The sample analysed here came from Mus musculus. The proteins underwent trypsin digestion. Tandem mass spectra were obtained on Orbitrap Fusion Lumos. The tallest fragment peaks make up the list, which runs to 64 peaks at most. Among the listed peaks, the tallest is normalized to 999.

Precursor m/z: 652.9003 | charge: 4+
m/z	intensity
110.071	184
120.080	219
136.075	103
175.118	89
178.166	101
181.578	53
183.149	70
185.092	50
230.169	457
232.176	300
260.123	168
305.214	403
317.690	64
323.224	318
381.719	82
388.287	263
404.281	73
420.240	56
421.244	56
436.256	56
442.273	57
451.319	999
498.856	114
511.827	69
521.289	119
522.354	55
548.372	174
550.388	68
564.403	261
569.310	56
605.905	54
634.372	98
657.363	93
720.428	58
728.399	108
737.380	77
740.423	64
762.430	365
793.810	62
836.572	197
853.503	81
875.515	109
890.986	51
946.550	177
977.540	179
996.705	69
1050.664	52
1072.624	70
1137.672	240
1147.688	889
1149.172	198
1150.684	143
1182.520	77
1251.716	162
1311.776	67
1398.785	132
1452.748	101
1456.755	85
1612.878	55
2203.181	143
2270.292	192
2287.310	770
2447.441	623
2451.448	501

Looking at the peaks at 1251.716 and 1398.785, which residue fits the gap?
gap=147.069; residue=phenylalanine (F); residue mass=147.068

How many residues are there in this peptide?
Residues: 12.

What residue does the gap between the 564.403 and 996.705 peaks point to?
The match is lysine (K) with a TMTpro tag: gap 432.302, residue mass 432.302.

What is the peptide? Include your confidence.
[TMTpro]-GK[TMTpro]EVDNFVDK[TMTpro]LK[TMTpro] [high, 99%]

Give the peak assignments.
120.080: immonium F
305.214: cleaved tag
451.319: y1
498.856: y3 2+
511.827: b4 2+
564.403: y2
605.905: y5 2+
740.423: b8-H2O 2+
996.705: y3
1137.672: b5
1251.716: b6
1398.785: b7
1612.878: b9

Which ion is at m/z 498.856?
The ion y3 2+ accounts for m/z 498.856: the last 3 residues (KLK), charge 2+.

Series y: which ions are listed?
y1, y2, y3 and y5.

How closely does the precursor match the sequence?
Calculated m/z: 652.9008; error: -0.8 ppm.